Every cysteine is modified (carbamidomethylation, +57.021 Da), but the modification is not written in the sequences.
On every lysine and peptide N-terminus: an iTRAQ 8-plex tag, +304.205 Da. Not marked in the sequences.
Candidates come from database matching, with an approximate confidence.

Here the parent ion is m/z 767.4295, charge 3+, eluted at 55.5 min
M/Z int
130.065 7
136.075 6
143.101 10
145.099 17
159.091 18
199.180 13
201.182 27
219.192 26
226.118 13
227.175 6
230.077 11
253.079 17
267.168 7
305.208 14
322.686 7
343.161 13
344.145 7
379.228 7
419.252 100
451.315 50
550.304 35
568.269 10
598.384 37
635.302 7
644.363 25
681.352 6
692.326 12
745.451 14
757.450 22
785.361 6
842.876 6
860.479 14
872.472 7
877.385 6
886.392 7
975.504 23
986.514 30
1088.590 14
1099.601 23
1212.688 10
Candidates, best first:
1. NPQLN[Deamidated]NLLIDDFFK 95%
Formula: C92[13C]14H166N24[15N]2O30 | Calculated mass: 2299.2674 Da | Error: -0.3 ppm | Matched intensity: 65% | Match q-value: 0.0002 | Protein: 6-phosphogluconate dehydrogenase, decarboxylating (C7M84_002841, A0A423TPQ2) | Neutral mass: 2299.267 Da
Annotation:
internal LL-CO 199.180
internal PQ 226.118
internal LL 227.175
internal N[Deamidated]N 230.077
internal LN[Deamidated]N 343.161
internal IDD 344.145
b1 419.252
y1 451.315
internal PQLN[Deamidated]N 568.269
y2 598.384
b3 644.363
internal PQLN[Deamidated]NL 681.352
y3 745.451
b4 757.450
y4 860.479
b5 872.472
y5 975.504
b6 986.514
y6 1088.590
b7 1099.601
b8 1212.688

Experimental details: The sample is from Penaeus vannamei. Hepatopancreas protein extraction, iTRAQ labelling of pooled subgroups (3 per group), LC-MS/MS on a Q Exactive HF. Recorded for this sample: material: hepatopancreas; treatment: white spot syndrome virus infection; time: 12 h post infection. Enzyme used for proteolysis: trypsin. Spectra from Q Exactive HF.